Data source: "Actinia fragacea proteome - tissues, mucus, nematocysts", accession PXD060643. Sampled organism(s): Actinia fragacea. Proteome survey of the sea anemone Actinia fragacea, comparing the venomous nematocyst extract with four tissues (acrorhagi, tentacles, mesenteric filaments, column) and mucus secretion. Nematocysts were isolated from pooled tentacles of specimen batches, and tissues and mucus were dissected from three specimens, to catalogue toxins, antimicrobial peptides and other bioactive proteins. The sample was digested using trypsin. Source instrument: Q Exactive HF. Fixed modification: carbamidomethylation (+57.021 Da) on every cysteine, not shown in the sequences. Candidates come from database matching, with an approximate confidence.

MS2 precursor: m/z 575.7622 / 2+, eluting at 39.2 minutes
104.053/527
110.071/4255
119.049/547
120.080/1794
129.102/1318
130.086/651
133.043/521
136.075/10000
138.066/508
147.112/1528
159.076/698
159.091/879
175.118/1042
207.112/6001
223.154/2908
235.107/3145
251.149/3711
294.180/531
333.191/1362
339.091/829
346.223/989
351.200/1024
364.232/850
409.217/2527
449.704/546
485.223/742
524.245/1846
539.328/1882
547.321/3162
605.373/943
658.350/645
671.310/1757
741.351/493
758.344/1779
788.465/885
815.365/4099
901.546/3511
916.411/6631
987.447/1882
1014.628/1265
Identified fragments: 175.118 is y1 +R | 409.217 is y3 +FS | 524.245 is y4 +D | 671.310 is y5 +F | 758.344 is y6 +S | 815.365 is y7 +G | 916.411 is y8 +T | 987.447 is y9 +A | 235.107 is b2 +YA | 449.704 is y8-18^2 | 485.223 is y9-18^2 | 207.112 is a2 | 159.076 is internal TG | 120.080 is Imm-F | 136.075 is Imm-Y
Putative peptide: YATGSFDFSR, near certain
Formula: C52H71N13O17 | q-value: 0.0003 | From protein: Glutamyl aminopeptidase-like (LOC116299876, A0A6P8IDN8) | Order taken from the database: F8-S9